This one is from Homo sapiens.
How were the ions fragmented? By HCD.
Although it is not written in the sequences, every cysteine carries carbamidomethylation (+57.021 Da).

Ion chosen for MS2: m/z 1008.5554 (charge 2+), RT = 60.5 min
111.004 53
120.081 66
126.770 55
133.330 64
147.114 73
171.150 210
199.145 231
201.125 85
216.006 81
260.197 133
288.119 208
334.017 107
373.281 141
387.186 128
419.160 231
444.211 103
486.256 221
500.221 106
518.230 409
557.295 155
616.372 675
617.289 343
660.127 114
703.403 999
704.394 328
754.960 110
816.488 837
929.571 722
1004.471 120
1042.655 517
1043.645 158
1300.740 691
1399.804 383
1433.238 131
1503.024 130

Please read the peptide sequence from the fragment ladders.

Precursor neutral mass is 2015.096 Da (m/z 1008.5554, charge state 2+).

The y series goes from the C-terminus, and its starting value is water plus a proton (19.018):
y1 147.114: +128.096 = K
y2 260.197: +113.083 = L/I
y3 373.281: +113.084 = L/I
y? 616.372: +243.091 = a gap, perhaps D + Q, or E + N, or G + W
y? 703.403: +87.031 = S
y? 816.488: +113.085 = L/I
y? 929.571: +113.083 = L/I
y? 1042.655: +113.084 = L/I
y? 1300.740: +258.085 = tentatively E + E
y? 1399.804: +99.064 = V
Whole peptide (MH+) minus the last y ion: 616.30 = unidentified residues

b-ion series, N-terminus onward, starting at 1.007 (a proton):
b2 199.145: +198.138 = tentatively V + V
b? 486.256: +287.111 = a gap, perhaps T + W
b? 617.289: +131.033 = M

Combined: <198.138><287.111>MV<258.085>LLLS<243.091>LLK. These steps give only the mass of each gap. Any L could be I.

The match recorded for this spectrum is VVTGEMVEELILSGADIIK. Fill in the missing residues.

198.138: VV, 198.137 by calculation
287.111: TGE, 287.112 by calculation
258.085: EE, 258.085 by calculation
243.091: GAD, 243.086 by calculation
The peptide's calculated mass is 2015.086 Da.

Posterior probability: 99%
Interpreted peaks: 147.11 = y1 | 171.15 = a2 | 199.15 = b2 | 201.13 = VT internal | 260.20 = y2 | 288.12 = TGE internal | 373.28 = y3 | 387.19 = VTGE internal | 419.16 = TGEM internal | 486.26 = b5 | 616.37 = y6 | 617.29 = b6 | 703.40 = y7 | 816.49 = y8 | 929.57 = y9 | 1042.66 = y10 | 1300.74 = y12 | 1399.80 = y13